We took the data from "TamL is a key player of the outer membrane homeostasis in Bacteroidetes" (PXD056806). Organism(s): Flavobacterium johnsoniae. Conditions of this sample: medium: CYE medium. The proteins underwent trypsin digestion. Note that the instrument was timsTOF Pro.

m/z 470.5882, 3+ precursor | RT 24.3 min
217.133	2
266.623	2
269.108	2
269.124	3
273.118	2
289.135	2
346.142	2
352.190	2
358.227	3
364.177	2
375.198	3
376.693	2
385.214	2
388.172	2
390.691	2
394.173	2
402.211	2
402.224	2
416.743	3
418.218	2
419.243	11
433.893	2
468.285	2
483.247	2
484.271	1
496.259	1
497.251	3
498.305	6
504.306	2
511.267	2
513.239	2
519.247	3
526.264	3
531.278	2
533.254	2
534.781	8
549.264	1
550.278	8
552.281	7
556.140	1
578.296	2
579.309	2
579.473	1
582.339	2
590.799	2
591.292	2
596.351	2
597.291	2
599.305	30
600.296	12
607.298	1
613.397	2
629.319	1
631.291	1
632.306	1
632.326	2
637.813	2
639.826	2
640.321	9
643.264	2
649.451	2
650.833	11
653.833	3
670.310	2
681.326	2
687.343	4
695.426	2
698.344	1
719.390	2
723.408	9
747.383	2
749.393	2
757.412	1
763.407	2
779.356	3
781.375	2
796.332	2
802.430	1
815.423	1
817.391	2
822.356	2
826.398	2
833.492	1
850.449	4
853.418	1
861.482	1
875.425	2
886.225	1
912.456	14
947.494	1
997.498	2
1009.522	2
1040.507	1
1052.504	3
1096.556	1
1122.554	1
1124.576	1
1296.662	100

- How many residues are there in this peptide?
  Peptide length = 11 residues.

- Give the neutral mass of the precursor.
  1408.743 Da. Working: subtract the proton mass 1.00728 from the m/z, then multiply by 3.

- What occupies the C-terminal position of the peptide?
  Arginine [R].

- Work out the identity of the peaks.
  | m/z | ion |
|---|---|
| 269.11 | internal-HM |
| 289.14 | y(2)-NH3 |
| 402.21 | y(3)-NH3 |
| 419.24 | y(3) |
| 496.26 | b(8) 2+ |
| 498.31 | b(4) |
| 526.26 | y(8)-NH3 2+ |
| 533.25 | y(4)-NH3 |
| 534.78 | y(8) 2+ |
| 550.28 | y(4) |
| 590.80 | y(9)-NH3 2+ |
| 599.31 | y(9) 2+ |
| 607.30 | internal-PQHML |
| 639.83 | y(10)-H2O 2+ |
| 640.32 | y(10)-NH3 2+ |
| 670.31 | y(5)-NH3 |
| 687.34 | y(5) |
| 723.41 | b(6) |
| 912.46 | y(7) |
| 1296.66 | y(10) |

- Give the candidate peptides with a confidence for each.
  1) IVERPQHMLMR, 0.99